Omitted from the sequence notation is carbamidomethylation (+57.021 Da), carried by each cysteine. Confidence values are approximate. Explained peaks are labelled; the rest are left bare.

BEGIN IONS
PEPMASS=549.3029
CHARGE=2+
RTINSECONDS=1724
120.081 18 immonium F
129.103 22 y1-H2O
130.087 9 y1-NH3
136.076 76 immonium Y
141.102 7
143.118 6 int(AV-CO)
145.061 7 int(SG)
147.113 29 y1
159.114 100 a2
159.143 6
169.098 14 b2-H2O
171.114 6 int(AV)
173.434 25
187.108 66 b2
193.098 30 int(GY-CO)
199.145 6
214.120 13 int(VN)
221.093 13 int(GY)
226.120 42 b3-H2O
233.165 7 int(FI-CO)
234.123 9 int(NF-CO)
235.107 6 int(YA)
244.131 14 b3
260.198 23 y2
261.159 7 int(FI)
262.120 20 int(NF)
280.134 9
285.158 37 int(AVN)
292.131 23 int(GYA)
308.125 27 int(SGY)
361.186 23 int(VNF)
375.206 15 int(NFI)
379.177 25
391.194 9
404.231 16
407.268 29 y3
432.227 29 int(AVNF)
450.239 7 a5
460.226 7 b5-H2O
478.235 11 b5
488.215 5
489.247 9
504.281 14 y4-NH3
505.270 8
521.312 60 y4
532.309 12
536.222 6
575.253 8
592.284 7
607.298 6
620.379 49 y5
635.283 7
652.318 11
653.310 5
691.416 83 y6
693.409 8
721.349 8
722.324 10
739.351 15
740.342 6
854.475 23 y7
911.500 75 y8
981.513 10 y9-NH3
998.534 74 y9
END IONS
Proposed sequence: VSGYAVNFIK
Confidence in the match: confident
Other contenders: none
Modifications: none | Molecular formula: C52H80N12O14 | Mass error: -0.4 ppm | Explained intensity: 83% | Bond coverage: 9 of 9 | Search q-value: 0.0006 | Source protein: Formate acetyltransferase (pflB, D5RDZ7) | Location: 716-725

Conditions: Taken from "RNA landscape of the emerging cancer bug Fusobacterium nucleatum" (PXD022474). The sample was sourced from Fusobacterium nucleatum subsp. nucleatum ATCC 23726. Sample details: strain: ATCC 23726. Protease used: trypsin. Data were collected with HCD fragmentation on Orbitrap Fusion.